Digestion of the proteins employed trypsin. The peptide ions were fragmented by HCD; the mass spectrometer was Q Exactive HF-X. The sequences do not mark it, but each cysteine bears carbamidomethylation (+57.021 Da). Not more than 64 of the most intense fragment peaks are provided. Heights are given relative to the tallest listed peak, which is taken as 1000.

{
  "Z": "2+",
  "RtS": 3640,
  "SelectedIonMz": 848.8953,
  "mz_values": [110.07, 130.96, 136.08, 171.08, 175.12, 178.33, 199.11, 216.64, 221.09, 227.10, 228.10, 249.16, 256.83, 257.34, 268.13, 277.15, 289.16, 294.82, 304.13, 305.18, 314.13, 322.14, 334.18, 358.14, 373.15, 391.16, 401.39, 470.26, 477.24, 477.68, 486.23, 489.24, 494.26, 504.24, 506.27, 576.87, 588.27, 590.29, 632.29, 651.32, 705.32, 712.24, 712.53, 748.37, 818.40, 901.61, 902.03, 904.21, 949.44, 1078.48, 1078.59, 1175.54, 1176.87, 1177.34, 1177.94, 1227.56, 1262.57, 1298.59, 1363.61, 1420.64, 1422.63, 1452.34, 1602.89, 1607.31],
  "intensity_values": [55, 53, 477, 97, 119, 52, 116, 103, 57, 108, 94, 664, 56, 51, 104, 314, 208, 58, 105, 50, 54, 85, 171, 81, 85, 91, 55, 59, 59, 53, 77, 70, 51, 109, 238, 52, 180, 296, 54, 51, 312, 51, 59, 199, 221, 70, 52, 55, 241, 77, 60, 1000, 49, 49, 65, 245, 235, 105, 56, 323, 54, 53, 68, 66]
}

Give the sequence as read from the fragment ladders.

Since the precursor at m/z 848.8953 has charge 2+, its neutral mass is 1695.776 Da.

Reading the y ions from the C-terminus, with water plus a proton (19.018) as the start:
y1 175.12: +156.10 = R
y2 289.16: +114.04 = N
y4 489.24: +200.08 = a gap, perhaps A + E
y5 590.29: +101.05 = T
y6 705.32: +115.03 = D
y7 818.40: +113.08 = L/I
y8 949.44: +131.04 = M
y9 1078.48: +129.04 = E
y10 1175.54: +97.06 = P
y11 1262.57: +87.03 = S
y12 1363.61: +101.04 = T
y13 1420.64: +57.03 = G
Gap from the last y ion to MH+: 276.14 = a gap, perhaps L/I + Y

The b ions, taken from the N-terminus, build up from a proton (1.007):
b2 277.15: +276.14 = a gap, perhaps L/I + Y
b3 334.18: +57.03 = G

From these steps alone: <276.14>GTSPEMLDT<200.08>NR. Mass does not tell L from I, so L stands for either.

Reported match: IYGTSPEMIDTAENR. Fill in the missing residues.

- IY: calculated 276.147, observed 276.14
- AE: calculated 200.080, observed 200.08
Whole peptide: calculated 1695.777 Da, measured 1695.776.

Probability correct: 0.99
Labelled peaks: {"136.08": "imm(Y)", "175.12": "y1", "199.11": "int(PE-28)", "221.09": "int(YG)", "227.10": "int(PE)", "249.16": "a2", "277.15": "b2", "289.16": "y2", "304.13": "int(YGT-18)", "314.13": "int(SPE)", "322.14": "int(YGT)", "334.18": "b3", "358.14": "int(PEM)", "489.24": "y4", "504.24": "b5-18", "588.27": "y10^2+", "590.29": "y5", "705.32": "y6", "818.40": "y7", "949.44": "y8", "1078.48": "y9", "1175.54": "y10", "1262.57": "y11", "1363.61": "y12", "1420.64": "y13"}